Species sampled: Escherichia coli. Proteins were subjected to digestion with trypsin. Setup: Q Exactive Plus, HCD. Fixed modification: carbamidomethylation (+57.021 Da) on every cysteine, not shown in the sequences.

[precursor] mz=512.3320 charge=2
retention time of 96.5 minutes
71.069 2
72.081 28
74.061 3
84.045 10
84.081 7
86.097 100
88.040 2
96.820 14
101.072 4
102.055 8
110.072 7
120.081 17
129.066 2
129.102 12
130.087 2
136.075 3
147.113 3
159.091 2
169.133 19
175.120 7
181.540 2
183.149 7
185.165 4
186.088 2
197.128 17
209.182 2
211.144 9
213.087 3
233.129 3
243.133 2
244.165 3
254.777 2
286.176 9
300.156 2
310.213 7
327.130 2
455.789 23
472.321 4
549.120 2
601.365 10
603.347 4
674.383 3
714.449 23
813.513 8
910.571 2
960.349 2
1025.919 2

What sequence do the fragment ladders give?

For precursor m/z 512.3320 and charge 2+: neutral mass 1022.649 Da.

Stepping through the y ions from the C-terminus, beginning from water plus a proton (19.018):
y1 175.120: +156.102 = R
y ion 472.321: +297.201 = a stretch that the mass alone does not identify
y ion 601.365: +129.044 = E
y ion 714.449: +113.084 = L/I
y ion 813.513: +99.064 = V
y ion 910.571: +97.058 = P
Difference between MH+ and the last y ion: 113.09 = L/I

The b ladder begins at 1.007 (a proton) and is read from the N-terminus:
b2 211.144: +210.137 = a gap that could be L/I + P
b3 310.213: +99.069 = V

So far the sequence reads LPVLE<gap 297.201>R, with masses in place of the unread parts. Any L could be I.

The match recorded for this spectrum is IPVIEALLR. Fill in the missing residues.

297.201 Da is ALL, whose residues add up to 297.205.
The peptide's calculated mass is 1022.649 Da.

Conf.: confident
Assignments:
175.120  y(1)
472.321  y(4)
601.365  y(5)
714.449  y(6)
813.513  y(7)
910.571  y(8)
455.789  y(8)^2
211.144  b(2)
310.213  b(3)
183.149  a(2)
169.133  int PV-CO
197.128  int PV
243.133  int IE
72.081  imm(V)
84.045  imm(E-H2O)
86.097  imm(L/I)
102.055  imm(E)